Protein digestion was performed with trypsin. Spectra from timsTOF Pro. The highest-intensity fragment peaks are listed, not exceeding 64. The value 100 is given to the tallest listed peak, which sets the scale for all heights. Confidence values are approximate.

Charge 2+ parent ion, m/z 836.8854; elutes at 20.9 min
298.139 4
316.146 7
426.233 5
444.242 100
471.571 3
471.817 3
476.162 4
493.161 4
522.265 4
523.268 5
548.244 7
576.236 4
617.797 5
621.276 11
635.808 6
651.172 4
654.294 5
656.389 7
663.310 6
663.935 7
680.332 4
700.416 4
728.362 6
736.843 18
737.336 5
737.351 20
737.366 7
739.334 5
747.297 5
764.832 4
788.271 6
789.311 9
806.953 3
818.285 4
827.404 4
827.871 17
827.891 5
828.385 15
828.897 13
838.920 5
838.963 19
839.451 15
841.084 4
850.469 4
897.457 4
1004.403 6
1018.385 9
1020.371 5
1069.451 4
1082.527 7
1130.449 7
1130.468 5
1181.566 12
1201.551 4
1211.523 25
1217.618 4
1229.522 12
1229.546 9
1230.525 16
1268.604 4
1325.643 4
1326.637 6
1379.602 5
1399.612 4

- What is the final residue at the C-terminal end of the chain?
  K, lysine.

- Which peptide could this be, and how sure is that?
  EAFGSTDDGHLVPAEK, 0.99

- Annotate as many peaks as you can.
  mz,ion
444.24,y4
656.39,y6
850.47,y8
1181.57,y11
1268.60,y12
1325.64,y13
663.31,y13²⁺
736.84,y14²⁺
1130.47,b11
1229.55,b12
426.23,y4-H2O
1211.52,b12-H2O
1379.60,b14-H2O
827.89,prec-H2O²⁺
828.39,prec-NH3²⁺
298.14,int PAE
737.35,y14²⁺+i
1326.64,y13+i

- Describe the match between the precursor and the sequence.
  m/z calculated: 836.8943. Resulting error: -10.6 ppm.

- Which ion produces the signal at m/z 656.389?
  The peak at m/z 656.389 belongs to y6, i.e. the last 6 residues (LVPAEK), charge 1+.